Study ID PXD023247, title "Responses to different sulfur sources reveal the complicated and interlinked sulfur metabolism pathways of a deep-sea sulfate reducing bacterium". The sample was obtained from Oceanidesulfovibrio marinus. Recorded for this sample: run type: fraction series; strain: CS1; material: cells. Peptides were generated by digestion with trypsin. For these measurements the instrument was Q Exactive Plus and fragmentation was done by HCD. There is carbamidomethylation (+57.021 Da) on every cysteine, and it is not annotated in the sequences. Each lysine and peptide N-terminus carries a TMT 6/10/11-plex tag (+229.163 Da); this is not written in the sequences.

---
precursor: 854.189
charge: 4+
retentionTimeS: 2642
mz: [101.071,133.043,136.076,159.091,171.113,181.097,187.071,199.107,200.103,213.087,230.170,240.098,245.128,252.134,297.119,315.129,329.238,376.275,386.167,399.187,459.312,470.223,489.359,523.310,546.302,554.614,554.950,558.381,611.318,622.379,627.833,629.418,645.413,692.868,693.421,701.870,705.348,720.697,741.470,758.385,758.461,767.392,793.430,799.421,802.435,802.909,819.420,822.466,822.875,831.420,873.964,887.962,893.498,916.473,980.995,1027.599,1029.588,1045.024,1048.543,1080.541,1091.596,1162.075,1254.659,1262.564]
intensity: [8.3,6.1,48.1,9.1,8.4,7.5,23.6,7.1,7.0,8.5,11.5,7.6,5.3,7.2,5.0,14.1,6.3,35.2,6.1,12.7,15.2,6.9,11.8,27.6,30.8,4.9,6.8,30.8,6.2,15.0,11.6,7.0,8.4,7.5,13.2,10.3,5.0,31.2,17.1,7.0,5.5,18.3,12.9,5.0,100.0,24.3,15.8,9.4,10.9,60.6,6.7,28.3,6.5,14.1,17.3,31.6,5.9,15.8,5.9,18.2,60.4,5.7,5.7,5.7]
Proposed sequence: VFVGM[+15.9949]LHGGTGTMAGLGEQAYPTAEAVM[+15.9949]K (confident)
Formula: C144[13C]8H243N35[15N]2O45S3
Bond coverage: 17 of 28
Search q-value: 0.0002
Species: Oceanidesulfovibrio marinus
Precursor neutral mass: 3412.727 Da
Ions assigned: 376.275 (y1), 523.310 (y2), 622.379 (y3), 693.421 (y4), 822.466 (y5), 893.498 (y6), 1091.596 (y8), 546.302 (y8²⁺), 1254.659 (y9), 627.833 (y9²⁺), 329.238 (b1), 701.870 (b12²⁺), 767.392 (b13²⁺), 802.909 (b14²⁺), 831.420 (b15²⁺), 887.962 (b16²⁺), 916.473 (b17²⁺), 980.995 (b18²⁺), 1045.024 (b19²⁺), 1080.541 (b20²⁺), 1162.075 (b21²⁺), 459.312 (y2-CH4SO), 558.381 (y3-CH4SO), 629.418 (y4-CH4SO), 758.461 (y5-CH4SO), 1027.599 (y8-CH4SO), 692.868 (b12-H2O²⁺), 758.385 (b13-H2O²⁺), 171.113 (int. GL), 181.097 (int. PT-H2O), 187.071 (int. GE), 199.107 (int. PT), 200.103 (int. QA), 297.119 (int. GEQ-H2O), 315.129 (int. GEQ), 386.167 (int. GEQA), 399.187 (int. PTAE), 470.223 (int. PTAEA), 101.071 (imm(Q)), 136.076 (imm(Y)), 230.170 (intact tag)